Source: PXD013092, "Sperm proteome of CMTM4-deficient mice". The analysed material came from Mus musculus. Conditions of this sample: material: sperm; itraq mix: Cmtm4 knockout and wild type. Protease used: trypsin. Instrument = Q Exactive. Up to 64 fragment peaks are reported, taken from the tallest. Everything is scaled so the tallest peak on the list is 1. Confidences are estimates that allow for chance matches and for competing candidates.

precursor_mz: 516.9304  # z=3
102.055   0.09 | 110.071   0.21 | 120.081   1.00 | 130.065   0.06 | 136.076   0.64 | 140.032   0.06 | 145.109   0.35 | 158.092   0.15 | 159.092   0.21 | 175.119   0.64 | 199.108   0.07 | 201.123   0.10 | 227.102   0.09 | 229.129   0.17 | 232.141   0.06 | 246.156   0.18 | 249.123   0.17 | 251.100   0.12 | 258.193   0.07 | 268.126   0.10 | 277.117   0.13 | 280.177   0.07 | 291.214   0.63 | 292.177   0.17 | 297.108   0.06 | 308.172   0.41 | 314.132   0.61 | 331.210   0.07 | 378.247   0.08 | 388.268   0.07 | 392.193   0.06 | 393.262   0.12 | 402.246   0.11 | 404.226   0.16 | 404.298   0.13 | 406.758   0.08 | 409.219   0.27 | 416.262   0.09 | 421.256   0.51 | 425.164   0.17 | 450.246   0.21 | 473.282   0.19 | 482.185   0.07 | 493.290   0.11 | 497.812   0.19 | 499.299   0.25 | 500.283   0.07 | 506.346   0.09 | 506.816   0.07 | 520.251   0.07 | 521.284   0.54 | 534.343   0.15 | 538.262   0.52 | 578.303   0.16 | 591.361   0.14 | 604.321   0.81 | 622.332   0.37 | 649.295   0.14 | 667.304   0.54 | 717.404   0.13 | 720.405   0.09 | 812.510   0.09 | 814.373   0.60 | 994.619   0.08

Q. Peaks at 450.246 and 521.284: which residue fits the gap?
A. The gap amounts to 71.038; the matching residue is alanine (A) at residue mass 71.037.

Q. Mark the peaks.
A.
175.119 → y1
246.156 → y2
409.219 → y3
538.262 → y4
667.304 → y5
814.373 → y6
292.177 → b1
450.246 → b3
521.284 → b4
622.332 → b5
158.092 → y1-NH3
229.129 → y2-NH3
392.193 → y3-NH3
520.251 → y4-H2O
649.295 → y5-H2O
604.321 → b5-H2O
717.404 → b6-H2O
493.290 → a4
249.123 → int(FE-CO)
277.117 → int(FE)
102.055 → imm(E)
120.081 → imm(F)
136.076 → imm(Y)
145.109 → tag ion

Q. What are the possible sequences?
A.
#1 (itraq4)-FTGATIFEEYAR - confident, 99%

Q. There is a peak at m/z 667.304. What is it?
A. m/z 667.304, ion y5, the last 5 residues (EEYAR), charge 1+.

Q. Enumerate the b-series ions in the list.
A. b1, b3, b4 and b5.

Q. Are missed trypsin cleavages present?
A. None were missed.